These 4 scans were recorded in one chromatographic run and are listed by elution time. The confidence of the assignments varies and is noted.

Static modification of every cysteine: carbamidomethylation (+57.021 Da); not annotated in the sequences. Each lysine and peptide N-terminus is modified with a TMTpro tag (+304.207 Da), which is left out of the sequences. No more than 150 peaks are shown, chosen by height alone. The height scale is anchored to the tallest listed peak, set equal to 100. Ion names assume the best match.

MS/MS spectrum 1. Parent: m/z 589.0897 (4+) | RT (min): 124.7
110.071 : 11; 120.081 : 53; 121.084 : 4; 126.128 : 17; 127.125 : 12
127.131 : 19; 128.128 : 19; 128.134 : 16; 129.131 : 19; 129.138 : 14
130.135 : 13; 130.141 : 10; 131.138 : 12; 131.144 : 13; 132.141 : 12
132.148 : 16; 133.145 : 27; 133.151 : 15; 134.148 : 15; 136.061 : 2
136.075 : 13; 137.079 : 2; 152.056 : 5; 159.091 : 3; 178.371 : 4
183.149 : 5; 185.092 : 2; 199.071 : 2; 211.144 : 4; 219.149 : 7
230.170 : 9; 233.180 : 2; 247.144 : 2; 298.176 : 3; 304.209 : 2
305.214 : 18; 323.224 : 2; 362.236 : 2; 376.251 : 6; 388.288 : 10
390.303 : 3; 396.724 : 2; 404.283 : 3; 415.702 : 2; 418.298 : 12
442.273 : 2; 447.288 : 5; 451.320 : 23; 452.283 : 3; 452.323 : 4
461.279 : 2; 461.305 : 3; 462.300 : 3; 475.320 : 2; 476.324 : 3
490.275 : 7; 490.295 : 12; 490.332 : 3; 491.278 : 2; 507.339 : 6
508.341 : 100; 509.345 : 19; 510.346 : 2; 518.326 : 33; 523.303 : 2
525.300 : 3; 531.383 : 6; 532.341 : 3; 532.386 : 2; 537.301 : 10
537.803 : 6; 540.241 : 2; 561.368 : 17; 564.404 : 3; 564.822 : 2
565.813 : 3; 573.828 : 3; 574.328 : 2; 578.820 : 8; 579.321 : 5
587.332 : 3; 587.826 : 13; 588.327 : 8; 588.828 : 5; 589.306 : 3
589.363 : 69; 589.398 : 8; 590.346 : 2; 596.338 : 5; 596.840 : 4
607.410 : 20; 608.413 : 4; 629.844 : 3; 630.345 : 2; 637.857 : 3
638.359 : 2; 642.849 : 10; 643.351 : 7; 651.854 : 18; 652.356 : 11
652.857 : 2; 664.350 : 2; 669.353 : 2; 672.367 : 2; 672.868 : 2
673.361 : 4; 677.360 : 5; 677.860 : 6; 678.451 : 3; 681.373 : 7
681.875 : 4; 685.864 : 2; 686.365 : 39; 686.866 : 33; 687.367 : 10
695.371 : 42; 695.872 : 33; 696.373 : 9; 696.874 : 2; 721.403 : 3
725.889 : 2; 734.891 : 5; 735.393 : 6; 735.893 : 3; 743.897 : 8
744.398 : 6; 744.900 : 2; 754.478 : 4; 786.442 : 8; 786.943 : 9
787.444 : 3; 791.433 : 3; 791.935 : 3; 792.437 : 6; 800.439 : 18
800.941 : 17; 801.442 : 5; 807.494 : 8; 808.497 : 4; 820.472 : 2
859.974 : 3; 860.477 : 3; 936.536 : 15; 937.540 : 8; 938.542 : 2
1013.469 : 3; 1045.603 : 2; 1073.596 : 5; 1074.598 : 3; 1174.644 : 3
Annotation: 451.32 [y_1 +K] | 508.34 [y_2 +G] | 607.41 [y_3 +V] | 304.21 [y_3^2] | 754.48 [y_4 +F] | 418.30 [b_1 +I] | 531.38 [b_2 +I] | 678.45 [b_3 +F] | 807.49 [b_4 +E] | 936.54 [b_5 +E] | 1073.60 [b_6 +H] | 537.30 [b_6^2] | 1174.64 [b_7 +T] | 651.85 [b_8^2 +Q] | 695.37 [b_9^2 +S] | 743.90 [b_10^2 +P] | 800.44 [b_11^2 +I] | 490.33 [y_2-18] | 589.40 [y_3-18] | 578.82 [b_7-18^2] | 642.85 [b_8-18^2] | 686.37 [b_9-18^2] | 734.89 [b_10-18^2] | 791.43 [b_11-18^2] | 390.30 [a_1] | 1045.60 [a_6] | 183.15 [int(PI-28)] | 185.09 [int(SP)] | 211.14 [int(PI)] | 219.15 [int(FV-28)] | 247.14 [int(FV)] | 298.18 [int(SPI)] | 110.07 [imm H] | 120.08 [imm F] | 305.21 [tag ion] | 126.13 [reporter] | 127.13 [reporter] | 127.13 [reporter] | 128.13 [reporter] | 128.13 [reporter] | 129.13 [reporter] | 129.14 [reporter] | 130.14 [reporter] | 130.14 [reporter] | 131.14 [reporter] | 131.14 [reporter] | 132.14 [reporter] | 132.15 [reporter] | 133.15 [reporter] | 133.15 [reporter] | 134.15 [reporter] | 121.08 [imm F isotope] | 452.32 [y_1 isotope] | 509.35 [y_2 isotope] | 510.35 [y_2 2nd isotope] | 532.39 [b_2 isotope] | 537.80 [b_6^2 isotope] | 579.32 [b_7-18^2 isotope] | 608.41 [y_3 isotope] | 643.35 [b_8-18^2 isotope] | 652.36 [b_8^2 isotope] | 652.86 [b_8^2 2nd isotope] | 686.87 [b_9-18^2 isotope] | 687.37 [b_9-18^2 2nd isotope] | 695.87 [b_9^2 isotope] | 696.37 [b_9^2 2nd isotope] | 696.87 [b_9^2 3rd isotope] | 735.39 [b_10-18^2 isotope] | 735.89 [b_10-18^2 2nd isotope] | 744.40 [b_10^2 isotope] | 744.90 [b_10^2 2nd isotope] | 791.94 [b_11-18^2 isotope] | 792.44 [b_11-18^2 2nd isotope] | 800.94 [b_11^2 isotope] | 801.44 [b_11^2 2nd isotope] | 808.50 [b_4 isotope] | 937.54 [b_5 isotope] | 938.54 [b_5 2nd isotope] | 1074.60 [b_6 isotope]
ID: IIFEEHTQSPIFVGK
Conf.: toss-up
Competing matches: IIFEEHTQSPLFVGK (toss-up)

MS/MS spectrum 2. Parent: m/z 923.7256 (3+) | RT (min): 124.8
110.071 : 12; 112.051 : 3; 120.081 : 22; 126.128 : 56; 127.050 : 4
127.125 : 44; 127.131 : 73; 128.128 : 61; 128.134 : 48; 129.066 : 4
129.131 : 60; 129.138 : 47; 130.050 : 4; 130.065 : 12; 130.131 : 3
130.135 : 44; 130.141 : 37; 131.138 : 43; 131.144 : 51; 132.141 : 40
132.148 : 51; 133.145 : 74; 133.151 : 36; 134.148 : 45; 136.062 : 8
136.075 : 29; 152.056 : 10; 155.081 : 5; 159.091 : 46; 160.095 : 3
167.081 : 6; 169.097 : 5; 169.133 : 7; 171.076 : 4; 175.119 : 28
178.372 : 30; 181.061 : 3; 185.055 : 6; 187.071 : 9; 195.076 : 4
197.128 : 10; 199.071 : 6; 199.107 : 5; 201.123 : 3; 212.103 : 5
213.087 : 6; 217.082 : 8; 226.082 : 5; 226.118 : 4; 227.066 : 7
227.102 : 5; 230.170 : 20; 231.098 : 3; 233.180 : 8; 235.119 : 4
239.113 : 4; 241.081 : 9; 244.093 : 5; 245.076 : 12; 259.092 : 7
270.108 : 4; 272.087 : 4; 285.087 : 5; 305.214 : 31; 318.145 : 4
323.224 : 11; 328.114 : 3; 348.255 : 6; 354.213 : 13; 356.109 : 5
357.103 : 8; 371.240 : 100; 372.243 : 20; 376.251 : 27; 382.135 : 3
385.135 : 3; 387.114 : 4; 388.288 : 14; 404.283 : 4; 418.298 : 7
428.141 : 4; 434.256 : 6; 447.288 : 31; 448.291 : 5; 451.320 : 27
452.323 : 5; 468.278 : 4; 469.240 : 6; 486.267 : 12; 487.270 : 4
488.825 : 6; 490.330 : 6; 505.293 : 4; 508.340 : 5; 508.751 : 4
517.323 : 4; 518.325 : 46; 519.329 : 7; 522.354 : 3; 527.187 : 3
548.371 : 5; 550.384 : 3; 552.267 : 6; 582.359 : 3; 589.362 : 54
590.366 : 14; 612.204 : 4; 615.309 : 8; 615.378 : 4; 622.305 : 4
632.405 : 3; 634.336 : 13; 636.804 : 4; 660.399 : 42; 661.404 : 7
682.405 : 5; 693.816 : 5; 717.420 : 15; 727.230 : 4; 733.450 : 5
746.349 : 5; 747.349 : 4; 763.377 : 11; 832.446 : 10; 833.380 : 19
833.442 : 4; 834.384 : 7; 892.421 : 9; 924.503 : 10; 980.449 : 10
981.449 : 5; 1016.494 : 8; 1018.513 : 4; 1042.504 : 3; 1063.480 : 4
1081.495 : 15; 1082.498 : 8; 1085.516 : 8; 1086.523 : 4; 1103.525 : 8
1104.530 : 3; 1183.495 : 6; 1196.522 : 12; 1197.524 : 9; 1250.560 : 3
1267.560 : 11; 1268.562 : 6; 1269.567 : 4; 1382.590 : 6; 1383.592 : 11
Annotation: 175.12 [y_1 +R] | 371.24 [y_3 +PV] | 486.27 [y_4 +D] | 615.31 [y_5 +E] | 746.35 [y_6 +M] | 833.38 [y_7 +S] | 980.45 [y_8 +F] | 1081.50 [y_9 +T] | 1196.52 [y_10 +D] | 1267.56 [y_11 +A] | 1382.59 [y_12 +D] | 376.25 [b_1 +A] | 447.29 [b_2 +A] | 518.33 [b_3 +A] | 589.36 [b_4 +A] | 660.40 [b_5 +A] | 717.42 [b_6 +G] | 832.45 [b_7 +D] | 354.21 [y_3-17] | 469.24 [y_4-17] | 1063.48 [y_9-18] | 1016.49 [b_9-98] | 1103.53 [b_10-98] | 1183.50 [b_10-18] | 348.26 [a_1] | 490.33 [a_3] | 632.41 [a_5] | 129.07 [int(AG)] | 169.13 [int(PV-28)] | 187.07 [int(DA)] | 197.13 [int(PV)] | 199.07 [int(DT-18)] | 213.09 [int(DP)] | 217.08 [int(DT)] | 227.07 [int(ED-18)] | 244.09 [int(AGD)] | 245.08 [int(ED)] | 120.08 [imm F] | 159.09 [imm W] | 305.21 [tag ion] | 126.13 [reporter] | 127.13 [reporter] | 127.13 [reporter] | 128.13 [reporter] | 128.13 [reporter] | 129.13 [reporter] | 129.14 [reporter] | 130.13 [reporter] | 130.14 [reporter] | 130.14 [reporter] | 131.14 [reporter] | 131.14 [reporter] | 132.14 [reporter] | 132.15 [reporter] | 133.15 [reporter] | 133.15 [reporter] | 134.15 [reporter] | 160.10 [imm W isotope] | 372.24 [y_3 isotope] | 448.29 [b_2 isotope] | 487.27 [y_4 isotope] | 519.33 [b_3 isotope] | 590.37 [b_4 isotope] | 661.40 [b_5 isotope] | 747.35 [y_6 isotope] | 834.38 [y_7 isotope] | 981.45 [y_8 isotope] | 1082.50 [y_9 isotope] | 1104.53 [b_10-98 isotope] | 1197.52 [y_10 isotope] | 1268.56 [y_11 isotope] | 1269.57 [y_11 2nd isotope]
ID: AAAAAGDS(+79.97)DSWDADTFSMEDPVR
Conf.: near certain
Competing matches: -

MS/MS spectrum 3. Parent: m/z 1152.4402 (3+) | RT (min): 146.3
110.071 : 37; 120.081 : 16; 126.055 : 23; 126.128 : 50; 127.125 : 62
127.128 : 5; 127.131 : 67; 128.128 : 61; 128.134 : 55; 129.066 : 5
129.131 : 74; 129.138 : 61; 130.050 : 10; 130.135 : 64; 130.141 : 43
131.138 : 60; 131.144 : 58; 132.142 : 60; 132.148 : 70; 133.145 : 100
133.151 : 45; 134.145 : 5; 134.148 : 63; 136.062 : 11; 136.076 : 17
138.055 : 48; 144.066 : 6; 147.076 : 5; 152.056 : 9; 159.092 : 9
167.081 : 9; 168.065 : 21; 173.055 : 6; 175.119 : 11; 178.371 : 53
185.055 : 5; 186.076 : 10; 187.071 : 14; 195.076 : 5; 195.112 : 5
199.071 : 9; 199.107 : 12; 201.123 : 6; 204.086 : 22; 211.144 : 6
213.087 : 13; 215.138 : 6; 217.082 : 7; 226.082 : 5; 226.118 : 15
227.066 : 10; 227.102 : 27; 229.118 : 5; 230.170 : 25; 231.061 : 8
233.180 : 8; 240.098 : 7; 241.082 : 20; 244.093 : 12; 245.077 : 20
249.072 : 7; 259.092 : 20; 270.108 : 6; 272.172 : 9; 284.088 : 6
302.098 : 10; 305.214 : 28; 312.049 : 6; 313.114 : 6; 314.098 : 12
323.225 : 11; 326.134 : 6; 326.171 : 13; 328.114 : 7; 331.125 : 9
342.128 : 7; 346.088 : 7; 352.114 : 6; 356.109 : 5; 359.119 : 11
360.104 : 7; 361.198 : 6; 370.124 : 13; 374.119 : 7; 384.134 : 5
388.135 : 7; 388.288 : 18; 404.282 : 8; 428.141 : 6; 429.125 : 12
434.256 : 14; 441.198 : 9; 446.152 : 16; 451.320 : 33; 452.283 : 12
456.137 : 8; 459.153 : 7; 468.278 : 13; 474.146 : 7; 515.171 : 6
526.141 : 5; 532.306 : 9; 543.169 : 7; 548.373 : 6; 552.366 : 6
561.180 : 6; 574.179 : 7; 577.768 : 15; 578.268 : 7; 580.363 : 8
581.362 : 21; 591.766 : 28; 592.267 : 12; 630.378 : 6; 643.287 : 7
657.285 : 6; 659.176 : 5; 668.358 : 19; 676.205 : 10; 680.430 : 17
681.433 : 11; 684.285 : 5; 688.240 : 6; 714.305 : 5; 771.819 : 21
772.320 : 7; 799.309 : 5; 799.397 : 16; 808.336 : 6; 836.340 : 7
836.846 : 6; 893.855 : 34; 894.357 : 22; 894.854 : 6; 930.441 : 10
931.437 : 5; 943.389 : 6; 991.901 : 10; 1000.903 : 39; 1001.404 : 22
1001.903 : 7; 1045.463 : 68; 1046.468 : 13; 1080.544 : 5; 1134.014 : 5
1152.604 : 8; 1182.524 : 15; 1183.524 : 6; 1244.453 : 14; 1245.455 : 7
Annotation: 452.28 [b_1 +F] | 668.36 [b_3 +SE] | 799.40 [b_4 +M] | 930.44 [b_5 +M] | 1045.46 [b_6 +D] | 1182.52 [b_7 +H] | 591.77 [b_7^2] | 657.29 [b_8^2 +M] | 714.31 [b_10^2 +GG] | 771.82 [b_11^2 +D] | 836.34 [b_12^2 +E] | 893.86 [b_13^2 +D] | 943.39 [b_14^2 +V] | 1000.90 [b_15^2 +D] | 244.09 [y_2-18] | 245.08 [y_2-17] | 331.13 [y_3-98] | 446.15 [y_4-98] | 561.18 [y_5-98] | 676.21 [y_6-98] | 1244.45 [y_12-98] | 991.90 [b_15-18^2] | 284.09 [int(GDE-18)] | 302.10 [int(GDE)] | 326.17 [int(DLP)] | 346.09 [int(DDD)] | 359.12 [int(GGDE)] | 360.10 [int(DED)] | 384.13 [int(MDH)] | 441.20 [int(PEVD)] | 515.17 [int(MMDH)] | 110.07 [imm H] | 120.08 [imm F] | 305.21 [tag ion] | 126.13 [reporter] | 127.13 [reporter] | 127.13 [reporter] | 127.13 [reporter] | 128.13 [reporter] | 128.13 [reporter] | 129.13 [reporter] | 129.14 [reporter] | 130.14 [reporter] | 130.14 [reporter] | 131.14 [reporter] | 131.14 [reporter] | 132.14 [reporter] | 132.15 [reporter] | 133.15 [reporter] | 133.15 [reporter] | 134.15 [reporter] | 134.15 [reporter] | 592.27 [b_7^2 isotope] | 772.32 [b_11^2 isotope] | 836.85 [b_12^2 isotope] | 894.36 [b_13^2 isotope] | 894.85 [b_13^2 2nd isotope] | 931.44 [b_5 isotope] | 1001.40 [b_15^2 isotope] | 1001.90 [b_15^2 2nd isotope] | 1046.47 [b_6 isotope] | 1183.52 [b_7 isotope] | 1245.46 [y_12-98 isotope]
ID: FSEMMDHMGGDEDVDLPEVDGADDDS(+79.97)QD
Conf.: near certain
Competing matches: -

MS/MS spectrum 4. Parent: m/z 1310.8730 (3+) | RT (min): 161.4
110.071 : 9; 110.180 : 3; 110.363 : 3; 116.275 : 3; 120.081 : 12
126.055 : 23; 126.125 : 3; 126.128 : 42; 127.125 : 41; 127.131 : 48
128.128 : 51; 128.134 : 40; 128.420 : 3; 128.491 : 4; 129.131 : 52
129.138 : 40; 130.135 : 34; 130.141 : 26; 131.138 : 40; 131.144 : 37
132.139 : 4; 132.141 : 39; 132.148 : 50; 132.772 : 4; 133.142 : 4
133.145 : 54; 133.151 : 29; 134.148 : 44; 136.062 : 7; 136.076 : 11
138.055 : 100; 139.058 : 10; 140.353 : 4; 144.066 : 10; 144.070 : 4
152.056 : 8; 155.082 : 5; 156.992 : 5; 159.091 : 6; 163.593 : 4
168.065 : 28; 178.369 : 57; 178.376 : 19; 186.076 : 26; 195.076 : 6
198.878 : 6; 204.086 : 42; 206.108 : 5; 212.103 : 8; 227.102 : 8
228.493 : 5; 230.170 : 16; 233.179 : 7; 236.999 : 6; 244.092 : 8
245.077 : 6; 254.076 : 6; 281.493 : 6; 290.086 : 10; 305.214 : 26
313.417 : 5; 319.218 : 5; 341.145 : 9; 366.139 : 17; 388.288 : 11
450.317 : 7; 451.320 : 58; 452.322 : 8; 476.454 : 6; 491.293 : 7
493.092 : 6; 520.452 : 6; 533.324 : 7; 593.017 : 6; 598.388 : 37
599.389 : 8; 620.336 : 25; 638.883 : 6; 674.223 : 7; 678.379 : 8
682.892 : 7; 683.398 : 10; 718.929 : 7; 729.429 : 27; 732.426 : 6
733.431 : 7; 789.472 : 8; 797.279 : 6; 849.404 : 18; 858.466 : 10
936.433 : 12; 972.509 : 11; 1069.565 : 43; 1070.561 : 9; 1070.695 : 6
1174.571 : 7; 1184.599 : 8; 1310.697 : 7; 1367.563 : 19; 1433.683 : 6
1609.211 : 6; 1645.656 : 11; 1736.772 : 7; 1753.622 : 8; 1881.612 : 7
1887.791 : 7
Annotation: 451.32 [y_1 +K] | 598.39 [y_2 +F] | 729.43 [y_3 +M] | 858.47 [y_4 +E] | 972.51 [y_5 +N] | 1069.57 [y_6 +P] | 1184.60 [y_7 +D] | 491.29 [b_1 +W] | 620.34 [b_2 +E] | 849.40 [b_5 +GGD] | 936.43 [b_6 +S] | 1367.56 [b_10] | 1645.66 [b_12 +YD] | 1887.79 [b_14 +LE] | 244.09 [int(EGG)] | 341.15 [int(PNE)] | 120.08 [imm F] | 136.08 [imm Y] | 159.09 [imm W] | 305.21 [tag ion] | 126.13 [reporter] | 126.13 [reporter] | 127.13 [reporter] | 127.13 [reporter] | 128.13 [reporter] | 128.13 [reporter] | 129.13 [reporter] | 129.14 [reporter] | 130.14 [reporter] | 130.14 [reporter] | 131.14 [reporter] | 131.14 [reporter] | 132.14 [reporter] | 132.14 [reporter] | 132.15 [reporter] | 133.14 [reporter] | 133.15 [reporter] | 133.15 [reporter] | 134.15 [reporter] | 452.32 [y_1 isotope] | 599.39 [y_2 isotope] | 1070.56 [y_6 isotope]
ID: WEGGDSNSDDYDLES(+79.97)DMSN(+0.98)GWDPNEMFK at M+1
Conf.: toss-up
Competing matches: WEGGDSNSDDYDLESDMS(+79.97)NGWDPNEMFK at M+2 (long shot); WEGGDSNSDDYDLES(+79.97)DMSNGWDPNEMFK at M+2 (long shot)

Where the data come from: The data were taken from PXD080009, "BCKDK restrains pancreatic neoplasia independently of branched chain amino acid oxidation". Organism of origin: Mus musculus. Experimental condition: material: pancreas tissue; extract: phosphopeptide enrichment (Fe-NTA). Enzyme: trypsin. MS2 spectra: HCD, acquired on Orbitrap Fusion Lumos.